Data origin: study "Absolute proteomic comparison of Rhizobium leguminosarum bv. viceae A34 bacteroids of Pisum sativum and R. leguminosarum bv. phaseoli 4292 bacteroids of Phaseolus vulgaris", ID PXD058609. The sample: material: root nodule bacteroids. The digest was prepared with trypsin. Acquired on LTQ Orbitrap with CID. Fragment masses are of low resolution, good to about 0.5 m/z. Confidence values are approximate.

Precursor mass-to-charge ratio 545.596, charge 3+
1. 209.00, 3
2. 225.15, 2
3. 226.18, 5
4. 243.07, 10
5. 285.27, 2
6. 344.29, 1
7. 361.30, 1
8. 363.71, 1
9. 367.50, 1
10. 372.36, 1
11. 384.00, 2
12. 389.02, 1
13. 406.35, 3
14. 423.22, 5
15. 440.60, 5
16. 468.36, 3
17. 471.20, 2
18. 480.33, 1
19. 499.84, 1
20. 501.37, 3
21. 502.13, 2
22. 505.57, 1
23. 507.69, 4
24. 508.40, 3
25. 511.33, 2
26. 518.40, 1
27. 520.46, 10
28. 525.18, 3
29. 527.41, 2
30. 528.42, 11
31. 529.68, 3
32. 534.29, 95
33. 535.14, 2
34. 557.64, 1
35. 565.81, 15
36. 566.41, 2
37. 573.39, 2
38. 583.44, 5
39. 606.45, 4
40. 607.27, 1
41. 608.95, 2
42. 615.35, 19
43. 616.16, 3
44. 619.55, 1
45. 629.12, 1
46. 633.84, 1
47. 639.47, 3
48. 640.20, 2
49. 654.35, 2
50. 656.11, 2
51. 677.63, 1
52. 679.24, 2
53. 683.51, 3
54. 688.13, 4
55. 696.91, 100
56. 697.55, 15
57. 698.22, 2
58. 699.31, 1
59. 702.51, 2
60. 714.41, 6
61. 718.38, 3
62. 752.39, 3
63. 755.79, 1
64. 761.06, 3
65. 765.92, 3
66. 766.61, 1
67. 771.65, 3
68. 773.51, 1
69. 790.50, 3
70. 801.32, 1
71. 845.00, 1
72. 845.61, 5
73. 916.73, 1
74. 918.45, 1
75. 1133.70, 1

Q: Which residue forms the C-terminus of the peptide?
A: Residue: lysine (K).

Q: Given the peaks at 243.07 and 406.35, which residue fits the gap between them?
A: The distance between the peaks is 163.28, which fits the residue mass of tyrosine (Y), 163.06.

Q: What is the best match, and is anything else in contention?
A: NQYVDGLMMDAHLK, probability 99%

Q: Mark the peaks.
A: b2-NH3 (226.18) | b2 (243.07) | b3 (406.35) | y7^2+ (423.22) | y4 (468.36) | y9^2+ (508.40) | y10^2+ (565.81) | y5 (583.44) | y11-H2O^2+ (606.45) | y11^2+ (615.35) | y12^2+ (696.91) | y6 (714.41) | y13^2+ (761.06) | b7 (790.50) | y7 (845.61)